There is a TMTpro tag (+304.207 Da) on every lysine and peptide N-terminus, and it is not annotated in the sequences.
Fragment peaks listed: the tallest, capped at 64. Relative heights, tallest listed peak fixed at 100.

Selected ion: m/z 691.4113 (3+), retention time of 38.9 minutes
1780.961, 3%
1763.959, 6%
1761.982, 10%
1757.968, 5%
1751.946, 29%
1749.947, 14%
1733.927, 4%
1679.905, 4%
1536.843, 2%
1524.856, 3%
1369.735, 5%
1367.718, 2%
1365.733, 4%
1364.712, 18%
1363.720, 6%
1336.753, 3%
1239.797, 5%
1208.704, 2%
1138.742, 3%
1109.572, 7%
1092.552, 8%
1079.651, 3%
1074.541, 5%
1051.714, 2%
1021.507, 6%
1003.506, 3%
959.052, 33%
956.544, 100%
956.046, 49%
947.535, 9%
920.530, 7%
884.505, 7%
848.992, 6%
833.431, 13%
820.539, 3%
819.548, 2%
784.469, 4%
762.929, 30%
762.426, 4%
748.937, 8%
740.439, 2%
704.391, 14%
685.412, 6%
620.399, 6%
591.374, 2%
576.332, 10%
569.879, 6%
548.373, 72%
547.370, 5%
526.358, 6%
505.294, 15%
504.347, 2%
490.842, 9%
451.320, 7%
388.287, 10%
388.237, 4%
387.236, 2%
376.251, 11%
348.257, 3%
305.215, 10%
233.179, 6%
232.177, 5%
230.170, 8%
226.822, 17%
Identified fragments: y2 548.37, b9++ 762.93, b2 505.29, b4 704.39, b5 833.43, b1 376.25, b3 576.33, intact tag 305.22, y3++ 490.84, b8 1092.55, y1 451.32, b7 1021.51, y5++ 569.88, y4++ 526.36, y10++ 848.99, y6++ 620.40, p-H2O+++ 685.41, y6 1239.80, b8-H2O 1074.54, y9++ 784.47, y5 1138.74, a1 348.26, b7-H2O 1003.51, b9 1524.86, y4 1051.71, y8-NH3++ 740.44
Likeliest peptide: AEAQETSAKPK [near certain]
Mods: only the fixed ones; Chemical formula: C72[13C]21H157N17[15N]6O28; Precursor error: +1.2 ppm; Share of listed intensity explained: 39%; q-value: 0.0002; Organism: Bdellovibrio bacteriovorus; Residues whose order the peaks leave open: none

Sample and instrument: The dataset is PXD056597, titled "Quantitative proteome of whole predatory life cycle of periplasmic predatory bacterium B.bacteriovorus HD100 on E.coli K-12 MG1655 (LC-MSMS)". The sample comes from Bdellovibrio bacteriovorus HD100. Sample conditions: strain: HD100 and K-12 MG1655; material: cell pellet; genotype: wild type; medium: Ca/HEPES buffer. The proteins underwent trypsin digestion. What were the spectra measured on? Orbitrap Fusion Lumos.